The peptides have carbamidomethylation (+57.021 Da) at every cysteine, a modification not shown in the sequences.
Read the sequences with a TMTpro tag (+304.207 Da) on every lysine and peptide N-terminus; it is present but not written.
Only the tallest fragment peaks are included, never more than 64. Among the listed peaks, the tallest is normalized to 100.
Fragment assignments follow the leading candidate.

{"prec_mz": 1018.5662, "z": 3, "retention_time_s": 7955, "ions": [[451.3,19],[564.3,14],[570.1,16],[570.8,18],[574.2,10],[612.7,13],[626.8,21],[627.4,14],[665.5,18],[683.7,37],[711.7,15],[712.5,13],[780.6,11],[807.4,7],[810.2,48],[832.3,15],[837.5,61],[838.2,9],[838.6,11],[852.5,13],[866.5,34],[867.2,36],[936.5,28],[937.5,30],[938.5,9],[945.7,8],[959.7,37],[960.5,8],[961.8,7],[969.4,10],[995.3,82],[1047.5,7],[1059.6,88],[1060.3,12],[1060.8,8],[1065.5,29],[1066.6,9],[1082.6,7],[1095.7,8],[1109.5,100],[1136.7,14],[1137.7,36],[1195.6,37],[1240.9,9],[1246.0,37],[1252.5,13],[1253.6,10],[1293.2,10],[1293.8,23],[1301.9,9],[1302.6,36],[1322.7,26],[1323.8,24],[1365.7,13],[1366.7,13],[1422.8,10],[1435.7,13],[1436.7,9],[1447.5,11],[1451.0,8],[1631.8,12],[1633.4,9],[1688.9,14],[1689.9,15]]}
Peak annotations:
- y(1) +K, 451.3
- y(2) +I, 564.3
- y(3) +T, 665.5
- y(5) +GD, 837.5
- y(6) +V, 936.5
- y(7) +E, 1065.5
- y(8) +A, 1136.7
- y(9) +W, 1322.7
- y(10) +I, 1435.7
- y(12) +PV, 1631.8
- y(13) +G, 1688.9
- y(20)^2, 1240.9
- b(3) +GPD, 574.2
- b(5) +EE, 832.3
- b(6) +H, 969.4
- b(7) +L, 1082.6
- b(9) +GI, 1252.5
- b(9)^2, 626.8
- b(10) +L, 1365.7
- b(10)^2, 683.7
- b(11) +G, 1422.8
- b(11)^2, 711.7
- b(13)^2 +PV, 810.2
- b(14)^2 +I, 866.5
- b(15)^2 +W, 959.7
- b(16)^2 +A, 995.3
- b(17)^2 +E, 1059.6
- b(18)^2 +V, 1109.5
- b(19)^2 +G, 1137.7
- b(20)^2 +D, 1195.6
- b(21)^2 +T, 1246.0
- b(22)^2 +I, 1302.6
- y(7)-18, 1047.5
- y(12)-18^2, 807.4
- b(22)-18^2, 1293.2
- y(7) 13C, 1066.6
- b(9) 13C, 1253.6
- y(9) 13C, 1323.8
- b(10) 13C, 1366.7
- y(10) 13C, 1436.7
- y(13) 13C, 1689.9
ID: GPDEEHLGILGPVIWAEVGDTIK [99%]
Molecular formula: C127[13C]14H223N29[15N]4O41
Monoisotopic mass: 3052.6730 Da
Precursor mass error: +1.2 ppm
Share of listed intensity explained: 78%
Bond coverage: 17 of 22
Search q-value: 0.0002
Protein match: Ceruloplasmin (Cp, Q61147)
Protein positions: 439-461
Taxon: Mus musculus
Residues whose order the peaks leave open: G1-D3, G8-I9, P12-V13

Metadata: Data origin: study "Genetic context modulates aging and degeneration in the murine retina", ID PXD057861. This one is from Mus musculus. Experimental condition: material: retina; mixed conditions: nine mouse strains at 4, 12 and 18 months, both sexes, plus pooled carrier channel. The digesting enzyme was trypsin. These are CID spectra acquired on Orbitrap Eclipse. The fragment scans are low resolution (about ±0.5 m/z).